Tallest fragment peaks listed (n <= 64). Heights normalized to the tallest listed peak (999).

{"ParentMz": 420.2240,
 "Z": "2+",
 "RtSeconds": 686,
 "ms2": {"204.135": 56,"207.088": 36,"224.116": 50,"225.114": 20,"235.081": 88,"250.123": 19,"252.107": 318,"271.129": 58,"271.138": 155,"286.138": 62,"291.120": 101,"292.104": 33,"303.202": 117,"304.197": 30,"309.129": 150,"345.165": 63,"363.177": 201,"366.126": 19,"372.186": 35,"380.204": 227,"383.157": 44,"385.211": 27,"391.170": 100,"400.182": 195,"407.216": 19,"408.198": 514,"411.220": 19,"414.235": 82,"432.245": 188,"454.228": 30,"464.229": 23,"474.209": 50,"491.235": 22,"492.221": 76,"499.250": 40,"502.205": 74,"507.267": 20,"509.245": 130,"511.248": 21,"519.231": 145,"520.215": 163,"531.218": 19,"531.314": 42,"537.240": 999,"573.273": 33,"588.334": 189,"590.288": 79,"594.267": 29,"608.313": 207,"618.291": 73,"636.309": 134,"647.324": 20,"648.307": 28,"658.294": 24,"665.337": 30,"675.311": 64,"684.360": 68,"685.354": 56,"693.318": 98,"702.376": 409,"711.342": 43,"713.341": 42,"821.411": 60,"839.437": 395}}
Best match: HNGVEVGK [near certain, 99%]
Mods: none
Molecular formula: C35H58N12O12
Monoisotopic mass: 838.4297 Da
Share of listed intensity explained: 79%
Bonds covered: 6 of 7
Protein match: DUF1993 domain-containing protein (CCNA_03769, A0A0H3CD32)
Species: Caulobacter vibrioides
Neutral mass: 838.433 Da
Interpreted peaks: 204.135 y2, 303.202 y3, 432.245 y4, 531.314 y5, 588.334 y6, 702.376 y7, 252.107 b2, 309.129 b3, 408.198 b4, 537.240 b5, 636.309 b6, 414.235 y4-H2O, 684.360 y7-H2O, 685.354 y7-NH3, 235.081 b2-NH3, 291.120 b3-H2O, 292.104 b3-NH3, 391.170 b4-NH3, 519.231 b5-H2O, 520.215 b5-NH3, 618.291 b6-H2O, 224.116 a2, 380.204 a4, 509.245 a5, 608.313 a6, 411.220 precursor-H2O++, 839.437 precursor, 271.138 int NGV, 286.138 int GVE, 400.182 int NGVE

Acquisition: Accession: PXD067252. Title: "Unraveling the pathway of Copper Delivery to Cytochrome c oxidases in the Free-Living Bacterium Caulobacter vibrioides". Sample from Caulobacter vibrioides NA1000. Sample conditions: strain: NA1000; material: whole cells. Proteins were subjected to digestion with trypsin. The mass spectrometer used for acquisition was timsTOF Pro.